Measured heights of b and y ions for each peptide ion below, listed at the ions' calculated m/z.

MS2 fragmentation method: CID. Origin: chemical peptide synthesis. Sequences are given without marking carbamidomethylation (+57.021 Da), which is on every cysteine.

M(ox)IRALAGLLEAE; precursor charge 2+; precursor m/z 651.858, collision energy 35
578.331 = 999 <b11^2>
542.813 = 689 <b10^2>
842.492 = 430 <b8>
955.576 = 310 <b9>
1084.618 = 280 <b10>
478.292 = 250 <b9^2>
461.224 = 180 <y4>
521.798 = 150 <y10^2>
672.386 = 130 <b6>
601.349 = 100 <b5>
631.330 = 100 <y6>
219.098 = 90 <y2>
421.749 = 80 <b8^2>
702.367 = 80 <y7>
574.308 = 70 <y5>
348.140 = 60 <y3>
729.408 = 50 <b7>
488.265 = 30 <b4>
1042.589 = 30 <y10>
417.228 = 20 <b3>
815.451 = 20 <y8>
886.488 = 20 <y9>
1155.673 = 20 <y11>

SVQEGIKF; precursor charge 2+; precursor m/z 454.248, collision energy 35
614.314 = 999 <b6>
721.388 = 959 <y6>
294.181 = 719 <y2>
361.198 = 629 <y6^2>
742.409 = 470 <b7>
166.086 = 410 <y1>
187.108 = 330 <b2>
593.329 = 280 <y5>
444.209 = 170 <b4>
464.287 = 170 <y4>
315.166 = 130 <b3>
371.708 = 90 <b7^2>
410.732 = 60 <y7^2>
501.230 = 60 <b5>
407.265 = 50 <y3>

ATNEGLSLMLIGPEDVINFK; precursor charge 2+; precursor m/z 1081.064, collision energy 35
1018.520 = 999 <y9>
1143.608 = 250 <b11>
1131.604 = 240 <y10>
1244.688 = 230 <y11>
1375.729 = 210 <y12>
961.499 = 170 <y8>
1030.524 = 120 <b10>
1488.813 = 80 <y13>
1575.845 = 80 <y14>
917.440 = 60 <b9>
1200.629 = 60 <b12>
786.399 = 40 <b8>
408.224 = 30 <y3>
873.479 = 30 <y16^2>
938.000 = 30 <y17^2>
1753.904 = 30 <b17>
521.308 = 20 <y4>
586.283 = 20 <b6>
620.377 = 20 <y5>
995.022 = 20 <y18^2>
1745.951 = 20 <y16>
1867.947 = 20 <b18>
673.315 = 10 <b7>
1688.929 = 10 <y15>

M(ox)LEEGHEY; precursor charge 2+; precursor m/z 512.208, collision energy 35
763.289 = 999 <y6>
634.247 = 559 <y5>
390.169 = 450 <b3>
261.127 = 420 <b2>
421.671 = 350 <b7^2>
505.204 = 230 <y4>
448.183 = 170 <y3>
713.292 = 150 <b6>
842.335 = 120 <b7>
182.081 = 90 <y1>
876.373 = 90 <y7>
311.124 = 40 <y2>
357.150 = 40 <b6^2>
519.212 = 40 <b4>
382.148 = 30 <y6^2>
253.106 = 20 <y4^2>
438.690 = 10 <y7^2>

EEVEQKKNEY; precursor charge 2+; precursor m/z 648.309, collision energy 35
519.267 = 999 <y8^2>
557.772 = 541 <b9^2>
938.458 = 250 <y7>
553.262 = 208 <y4>
583.788 = 208 <y9^2>
469.733 = 166 <y7^2>
681.357 = 166 <y5>
809.415 = 166 <y6>
259.092 = 125 <b2>
493.251 = 83 <b8^2>
871.452 = 83 <b7>
1037.526 = 83 <y8>
405.211 = 42 <y6^2>
425.167 = 42 <y3>
985.495 = 42 <b8>

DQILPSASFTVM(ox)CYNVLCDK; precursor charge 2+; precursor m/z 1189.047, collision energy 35
954.420 = 999 <y16^2>
1907.834 = 659 <y16>
1010.962 = 420 <y17^2>
1218.495 = 360 <y9>
1565.680 = 220 <y12>
1418.611 = 200 <y11>
1652.712 = 190 <y13>
1317.564 = 130 <y10>
748.366 = 100 <y6>
1159.599 = 100 <b11>
1842.840 = 100 <b16>
1955.924 = 100 <b17>
725.383 = 80 <b7>
1071.460 = 80 <y8>
1629.729 = 80 <b14>
535.254 = 70 <y4>
959.483 = 70 <b9>
1060.531 = 70 <b10>
470.261 = 60 <b4>
911.429 = 60 <y7>
1743.772 = 60 <b15>
1810.781 = 60 <y15>
1723.749 = 50 <y14>
1067.505 = 40 <y18^2>
1131.534 = 40 <y19^2>
1306.635 = 40 <b12>
357.177 = 30 <b3>
634.323 = 30 <y5>
812.415 = 30 <b8>
422.170 = 20 <y3>
1466.665 = 10 <b13>